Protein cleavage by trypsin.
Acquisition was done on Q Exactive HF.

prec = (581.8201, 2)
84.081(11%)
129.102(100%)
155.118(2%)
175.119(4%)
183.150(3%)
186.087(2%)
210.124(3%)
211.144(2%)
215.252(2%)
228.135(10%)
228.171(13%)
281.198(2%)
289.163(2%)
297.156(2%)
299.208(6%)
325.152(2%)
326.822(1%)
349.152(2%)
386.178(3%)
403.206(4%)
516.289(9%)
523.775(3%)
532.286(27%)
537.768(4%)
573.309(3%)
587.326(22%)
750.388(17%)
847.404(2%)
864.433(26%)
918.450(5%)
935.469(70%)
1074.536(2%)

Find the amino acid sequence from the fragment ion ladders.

The precursor appears at m/z 581.8201 with charge 2+; its neutral mass is 1161.626 Da.

y series (read from the C-terminus; start 19.018, water plus a proton):
y1 175.119: +156.101 = R
y2 289.163: +114.044 = N
y3 403.206: +114.043 = N
y4 516.289: +113.083 = L/I
y5 587.326: +71.037 = A
y6 750.388: +163.062 = Y
y7 864.433: +114.045 = N
y8 935.469: +71.036 = A
Last y ion to MH+: 227.16 = possibly K + V

b ions in order from the N-terminus, measured from a proton (1.007):
b2 228.171: +227.164 = possibly K + V
b3 299.208: +71.037 = A

The steps fix [gap 227.164]ANYALNNR, where a mass stands for residues that they leave open. Leu and Ile weigh the same, so both are written L.

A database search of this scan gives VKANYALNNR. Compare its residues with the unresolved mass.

VK weighs 227.163, for the gap of 227.164.
Total: 1161.625 Da calculated, 1161.626 Da from the precursor.

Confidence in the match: 0.99
Annotation:
175.12: y(1)
289.16: y(2)
403.21: y(3)
516.29: y(4)
587.33: y(5)
750.39: y(6)
864.43: y(7)
935.47: y(8)
532.29: y(9) 2+
228.17: b(2)
299.21: b(3)
386.18: y(3)-NH3
847.40: y(7)-NH3
918.45: y(8)-NH3
523.78: y(9)-NH3 2+
211.14: b(2)-NH3
281.20: b(3)-H2O
573.31: precursor-NH3 2+
186.09: internal-AN
228.14: internal-LN
349.15: internal-ANY
84.08: immonium K-NH3